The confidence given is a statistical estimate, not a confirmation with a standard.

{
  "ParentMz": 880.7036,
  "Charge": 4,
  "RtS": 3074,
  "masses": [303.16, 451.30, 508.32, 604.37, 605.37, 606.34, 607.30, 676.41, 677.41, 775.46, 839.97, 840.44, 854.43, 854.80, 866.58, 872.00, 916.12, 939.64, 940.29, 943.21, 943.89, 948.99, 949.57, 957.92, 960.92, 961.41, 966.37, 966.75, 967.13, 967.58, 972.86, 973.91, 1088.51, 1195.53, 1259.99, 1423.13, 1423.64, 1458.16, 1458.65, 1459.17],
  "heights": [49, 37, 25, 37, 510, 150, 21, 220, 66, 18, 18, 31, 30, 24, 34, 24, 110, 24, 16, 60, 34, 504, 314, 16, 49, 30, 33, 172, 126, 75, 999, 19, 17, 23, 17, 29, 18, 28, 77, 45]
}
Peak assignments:
  972.86 y16++ or b24+++
  605.37 y3
  948.99 b23+++
  676.41 y4
  966.75 b24-H2O+++
  606.34 y3 13C
  916.12 b22+++
  1458.65 b24++
  677.41 y4 13C
  303.16 y3++
  451.30 y1
  943.89 b14-H2O++
  1423.13 b23++
  508.32 y2
  1195.53 b19++
  775.46 y5
What it could be:
* NHK[TMTpro]EEM[Oxidation]SQLTGQNSGDVNVEINVAPGK[TMTpro] - 0.90
Mods: a TMTpro tag on K3, oxidation on M6 and a TMTpro tag on K27
Theoretical neutral mass: 3518.7921 Da
Share of listed intensity explained: 73%
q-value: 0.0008
Protein's organism: Homo sapiens

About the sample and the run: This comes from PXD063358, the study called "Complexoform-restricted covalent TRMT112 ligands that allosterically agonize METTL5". The sample comes from Homo sapiens. Recorded for this sample: strain: Ramos; material: cells; extract: streptavidin enrichment of probe-labelled proteins (protein-directed ABPP); method: TMT multiplex, MS3, Orbitrap; multiplexed conditions: DMSO or competitors FWG-1A, FWG-1B, FWG-2A, FWG-2B (50 µM, 3 h) followed by alkyne probes FWG-3A, FWG-3B, FWG-4A, FWG-4B (10 µM, 1 h); fraction: 05. The digest was prepared with trypsin. The fragmentation method was CID. Expect fragment mass errors of up to 0.5 m/z.